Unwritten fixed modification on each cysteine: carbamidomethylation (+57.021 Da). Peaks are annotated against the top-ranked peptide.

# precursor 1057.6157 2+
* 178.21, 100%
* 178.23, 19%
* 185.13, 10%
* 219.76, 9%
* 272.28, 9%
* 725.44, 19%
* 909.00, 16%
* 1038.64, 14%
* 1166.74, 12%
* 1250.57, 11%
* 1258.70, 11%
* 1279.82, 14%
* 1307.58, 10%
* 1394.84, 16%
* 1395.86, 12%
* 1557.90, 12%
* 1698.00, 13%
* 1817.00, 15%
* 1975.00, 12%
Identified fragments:
mz,ion
725.44,y7
1038.64,y10
1166.74,y11
1279.82,y12
1394.84,y13
1557.90,y14
1817.00,y17
909.00,y17++
185.13,b2
1258.70,b12-H2O
Assignment: LAITGTYDLKTVLGHLGITK
Confidence in the match: 0.90
PTMs: none
Molecular formula: C97H164N24O28
Theoretical neutral mass: 2113.2147 Da
Error: +1.0 ppm
Explained intensity: 42%
Precursor neutral mass: 2113.217 Da

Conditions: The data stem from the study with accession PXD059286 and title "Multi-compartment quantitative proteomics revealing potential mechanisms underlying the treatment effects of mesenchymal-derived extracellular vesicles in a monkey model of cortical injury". Sample from Macaca mulatta. Enzyme: trypsin. The instrument in this experiment was Orbitrap Fusion Lumos; ions were fragmented by HCD.